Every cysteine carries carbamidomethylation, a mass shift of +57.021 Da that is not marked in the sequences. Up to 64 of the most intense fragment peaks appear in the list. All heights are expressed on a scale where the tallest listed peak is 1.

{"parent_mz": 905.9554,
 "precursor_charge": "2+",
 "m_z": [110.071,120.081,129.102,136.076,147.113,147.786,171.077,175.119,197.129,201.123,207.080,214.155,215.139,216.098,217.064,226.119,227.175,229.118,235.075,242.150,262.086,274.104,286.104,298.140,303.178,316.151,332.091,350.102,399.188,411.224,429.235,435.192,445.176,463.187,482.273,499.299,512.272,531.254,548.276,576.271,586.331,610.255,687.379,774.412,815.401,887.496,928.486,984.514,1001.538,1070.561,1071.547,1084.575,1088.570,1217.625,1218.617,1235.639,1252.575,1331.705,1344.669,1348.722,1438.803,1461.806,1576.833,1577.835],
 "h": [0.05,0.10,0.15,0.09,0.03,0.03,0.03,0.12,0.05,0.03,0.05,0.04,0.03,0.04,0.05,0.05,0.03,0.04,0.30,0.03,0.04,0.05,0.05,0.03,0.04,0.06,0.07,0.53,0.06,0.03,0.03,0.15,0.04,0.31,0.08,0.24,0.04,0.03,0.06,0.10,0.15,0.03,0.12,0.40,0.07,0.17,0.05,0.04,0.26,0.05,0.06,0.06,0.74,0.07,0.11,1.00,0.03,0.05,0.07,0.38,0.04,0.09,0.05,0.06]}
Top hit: M[+15.9949]SDLLFSNLSTSPLNR, 99%
Modifications: oxidation on M1
Elemental formula: C77H127N21O27S
Theoretical neutral mass: 1809.8931 Da
Matched intensity: 85%
Cleavages seen: 12 of 15
Precursor neutral mass: 1809.896 Da
Order not shown by the fragments: M1-S2, P13-N15
Fragment matches: 120.081: imm. F, 171.077: b2-CH4SO, 175.119: y1, 201.123: internal LS, 207.080: a2, 217.064: b2-H2O, 227.175: internal LL, 229.118: internal DL, 235.075: b2, 286.104: b3-CH4SO, 298.140: internal SDL-H2O, 316.151: internal SDL, 332.091: b3-H2O, 350.102: b3, 399.188: b4-CH4SO, 429.235: internal SDLL, 435.192: a4, 445.176: b4-H2O, 463.187: b4, 482.273: y4-NH3, 499.299: y4, 512.272: b5-CH4SO, 548.276: a5, 576.271: b5, 586.331: y5, 687.379: y6, 774.412: y7, 887.496: y8, 984.514: y9-NH3, 1001.538: y9, 1070.561: y10-H2O, 1071.547: y10-NH3, 1088.570: y10, 1217.625: y11-H2O, 1218.617: y11-NH3, 1235.639: y11, 1331.705: y12-NH3, 1348.722: y12, 1461.806: y13, 1576.833: y14, 1577.835: y14 M+1

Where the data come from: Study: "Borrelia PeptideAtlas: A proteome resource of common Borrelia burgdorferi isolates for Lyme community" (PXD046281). Derived from Borreliella burgdorferi. Experimental condition: run type: fraction series; strain: B31-5A4; extract: total proteome, high pH reversed-phase fractionation; fraction: fraction 7.